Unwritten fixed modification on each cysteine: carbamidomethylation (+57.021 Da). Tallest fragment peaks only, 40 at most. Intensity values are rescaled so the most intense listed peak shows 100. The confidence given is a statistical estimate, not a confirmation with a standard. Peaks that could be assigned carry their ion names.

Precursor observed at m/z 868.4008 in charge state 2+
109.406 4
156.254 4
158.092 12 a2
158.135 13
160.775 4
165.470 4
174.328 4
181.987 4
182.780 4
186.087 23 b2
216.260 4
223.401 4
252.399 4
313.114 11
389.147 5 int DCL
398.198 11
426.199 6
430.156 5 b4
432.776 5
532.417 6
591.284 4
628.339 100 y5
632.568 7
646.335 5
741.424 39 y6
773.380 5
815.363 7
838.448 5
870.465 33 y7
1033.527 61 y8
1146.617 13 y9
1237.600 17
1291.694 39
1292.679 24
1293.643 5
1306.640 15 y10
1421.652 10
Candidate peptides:
* NAEDCLYELPENIR	secure
Mods: only the fixed ones; Calculated mass: 1734.7883 Da; Precursor error: -0.7 ppm; Explained intensity: 58%; Cleavages seen: 7 of 13; Protein's organism: Homo sapiens; Precursor neutral mass: 1734.787 Da; Residues the ladder does not order: N1-A2, E3-D4, P10-R14

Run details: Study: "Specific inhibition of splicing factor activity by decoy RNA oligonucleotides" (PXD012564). Organism(s): Homo sapiens. Sample details: strain: HEK293; material: nuclear extract; extract: biotinylated RNA oligonucleotide pull-down. The proteins had been digested by trypsin. Acquisition instrument: Q Exactive. Note that fragments of known charge are reported as if singly charged.